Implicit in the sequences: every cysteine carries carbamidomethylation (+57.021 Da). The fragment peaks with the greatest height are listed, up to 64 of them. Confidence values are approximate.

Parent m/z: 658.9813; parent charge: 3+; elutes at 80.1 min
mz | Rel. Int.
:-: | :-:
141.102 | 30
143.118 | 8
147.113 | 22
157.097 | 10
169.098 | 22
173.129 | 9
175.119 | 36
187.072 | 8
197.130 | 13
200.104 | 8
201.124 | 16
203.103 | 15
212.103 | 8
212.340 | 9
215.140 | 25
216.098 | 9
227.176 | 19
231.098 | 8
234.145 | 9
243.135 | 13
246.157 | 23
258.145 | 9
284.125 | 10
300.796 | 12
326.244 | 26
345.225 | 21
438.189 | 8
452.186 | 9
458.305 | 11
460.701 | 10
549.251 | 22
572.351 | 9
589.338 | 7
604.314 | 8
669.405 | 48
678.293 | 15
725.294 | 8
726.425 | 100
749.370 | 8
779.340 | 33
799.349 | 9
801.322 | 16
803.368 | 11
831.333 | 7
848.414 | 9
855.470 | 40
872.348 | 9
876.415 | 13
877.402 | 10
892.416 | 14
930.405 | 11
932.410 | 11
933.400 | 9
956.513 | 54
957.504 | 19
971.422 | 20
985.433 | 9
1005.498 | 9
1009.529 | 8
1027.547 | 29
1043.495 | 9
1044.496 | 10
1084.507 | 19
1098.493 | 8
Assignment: (+26)-AADKDNCFATEGPNLVAR
Reliability: 90%
Theoretical neutral mass: 1973.9265 Da; Mass error: -2.3 ppm; Matched intensity: 46%; Cleavages seen: 13 of 17
Annotation: 141.102 = a2, 169.098 = b2, 175.119 = y1, 187.072 = int AD, 203.103 = int TE-CO, 212.103 = int PN, 231.098 = int TE, 246.157 = y2, 284.125 = b3, 345.225 = y3, 458.305 = y4, 572.351 = y5, 669.405 = y6, 726.425 = y7, 801.322 = b7, 855.470 = y8, 956.513 = y9, 1027.547 = y10

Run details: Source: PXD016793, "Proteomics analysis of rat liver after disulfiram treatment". Sample species: Rattus norvegicus. Sample conditions: strain: Sprague-Dawley; material: liver; treatment: disulfiram; dose: 100 mg/kg body weight; medium: standard diet; time: 12 weeks. Digestion of the proteins employed trypsin. For these measurements the instrument was Q Exactive and fragmentation was done by HCD.